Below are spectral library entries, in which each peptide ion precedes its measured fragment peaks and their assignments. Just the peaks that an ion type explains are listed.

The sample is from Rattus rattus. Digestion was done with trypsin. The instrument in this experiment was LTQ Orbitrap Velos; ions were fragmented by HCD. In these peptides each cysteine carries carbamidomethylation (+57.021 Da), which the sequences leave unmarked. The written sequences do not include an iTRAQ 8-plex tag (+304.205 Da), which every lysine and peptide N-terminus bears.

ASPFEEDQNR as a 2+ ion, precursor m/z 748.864
BEGIN PEAKS
102.055 = 8 [immonium E]
112.087 = 13 [immonium R-NH3]
158.092 = 24 [y1-NH3]
175.119 = 89 [y1]
272.135 = 21 [y2-NH3]
289.162 = 11 [y2]
305.208 = 13 [tag ion]
374.172 = 22 [internal PFE]
376.246 = 60 [b1]
399.209 = 15 [y3-H2O]
400.193 = 17 [y3-NH3]
417.220 = 100 [y3]
435.285 = 12 [a2]
445.274 = 16 [b2-H2O]
463.279 = 16 [b2]
503.216 = 13 [internal PFEE]
515.222 = 8 [y4-NH3]
532.247 = 24 [y4]
618.243 = 12 [internal PFEED]
661.289 = 20 [y5]
790.334 = 10 [y6]
937.397 = 10 [y7]
1034.454 = 16 [y8]
END PEAKS
Confidence in the match: 99%